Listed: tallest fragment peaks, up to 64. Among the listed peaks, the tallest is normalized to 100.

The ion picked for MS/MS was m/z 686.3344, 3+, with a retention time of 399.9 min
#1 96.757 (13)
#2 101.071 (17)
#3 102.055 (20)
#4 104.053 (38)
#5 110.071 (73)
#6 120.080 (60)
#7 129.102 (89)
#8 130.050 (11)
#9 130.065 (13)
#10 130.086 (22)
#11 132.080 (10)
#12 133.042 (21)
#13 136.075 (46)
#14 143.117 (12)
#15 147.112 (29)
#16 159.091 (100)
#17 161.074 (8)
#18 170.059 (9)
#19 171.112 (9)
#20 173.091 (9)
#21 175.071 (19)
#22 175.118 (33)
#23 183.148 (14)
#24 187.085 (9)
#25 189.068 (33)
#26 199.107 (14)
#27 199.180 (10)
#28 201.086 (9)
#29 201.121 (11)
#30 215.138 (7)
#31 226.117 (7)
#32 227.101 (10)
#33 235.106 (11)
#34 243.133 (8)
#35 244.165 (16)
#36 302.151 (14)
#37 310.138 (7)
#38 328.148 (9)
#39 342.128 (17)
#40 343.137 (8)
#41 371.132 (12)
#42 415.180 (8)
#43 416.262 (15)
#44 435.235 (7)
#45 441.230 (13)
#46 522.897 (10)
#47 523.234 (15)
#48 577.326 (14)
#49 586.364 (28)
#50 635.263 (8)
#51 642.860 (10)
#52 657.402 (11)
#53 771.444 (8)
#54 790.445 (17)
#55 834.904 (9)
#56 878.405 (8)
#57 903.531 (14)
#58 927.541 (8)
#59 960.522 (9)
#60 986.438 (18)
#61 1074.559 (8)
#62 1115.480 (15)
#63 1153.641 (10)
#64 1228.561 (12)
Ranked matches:
* MGLSPTEIIEGYEMAC(cam)KK: high
Modifications: carbamidomethylation on C16; Molecular formula: C88H145N21O29S3; Error: +6.5 ppm; Share of listed intensity explained: 36%; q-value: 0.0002; From protein: T-complex protein 1 subunit theta (TRIADDRAFT_25783, B3RYD2); Location: 120-137; Order not fixed by the main ion series: M1-G2, P5-I8, G11-A15, C16-K17
Peak identities:
#1 96.757 (13) unknown
#2 101.071 (17) unknown
#3 102.055 (20) Imm-E
#4 104.053 (38) Imm-M
#5 110.071 (73) unknown
#6 120.080 (60) unknown
#7 129.102 (89) y1-H2O
#8 130.050 (11) unknown
#9 130.065 (13) unknown
#10 130.086 (22) y1-NH3
#11 132.080 (10) unknown
#12 133.042 (21) Imm-C(cam)
#13 136.075 (46) Imm-Y
#14 143.117 (12) unknown
#15 147.112 (29) y1
#16 159.091 (100) unknown
#17 161.074 (8) a2
#18 170.059 (9) unknown
#19 171.112 (9) unknown
#20 173.091 (9) unknown
#21 175.071 (19) unknown
#22 175.118 (33) unknown
#23 183.148 (14) unknown
#24 187.085 (9) unknown
#25 189.068 (33) b2
#26 199.107 (14) unknown
#27 199.180 (10) unknown
#28 201.086 (9) unknown
#29 201.121 (11) unknown
#30 215.138 (7) unknown
#31 226.117 (7) unknown
#32 227.101 (10) unknown
#33 235.106 (11) unknown
#34 243.133 (8) unknown
#35 244.165 (16) unknown
#36 302.151 (14) b3
#37 310.138 (7) internal PTE-H2O
#38 328.148 (9) internal PTE
#39 342.128 (17) unknown
#40 343.137 (8) unknown
#41 371.132 (12) unknown
#42 415.180 (8) internal SPTE
#43 416.262 (15) unknown
#44 435.235 (7) y3
#45 441.230 (13) internal PTEI
#46 522.897 (10) unknown
#47 523.234 (15) unknown
#48 577.326 (14) unknown
#49 586.364 (28) unknown
#50 635.263 (8) unknown
#51 642.860 (10) unknown
#52 657.402 (11) unknown
#53 771.444 (8) unknown
#54 790.445 (17) unknown
#55 834.904 (9) y14 2+
#56 878.405 (8) unknown
#57 903.531 (14) unknown
#58 927.541 (8) unknown
#59 960.522 (9) unknown
#60 986.438 (18) y8
#61 1074.559 (8) unknown
#62 1115.480 (15) y9
#63 1153.641 (10) unknown
#64 1228.561 (12) y10
Probably mixed in: KIGASVYALPEDLVEVKPK [z=3] - 244.165 [y2]; 790.445 [b8]; 903.531 [b9]; 927.541 [y8]; 1153.641 [y10]

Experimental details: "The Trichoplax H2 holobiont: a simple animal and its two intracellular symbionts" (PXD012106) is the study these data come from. Source species: Trichoplax sp. H2. Sample details: material: whole animals. The protease used was trypsin. Instrument used: Q Exactive. Fragmentation used: HCD.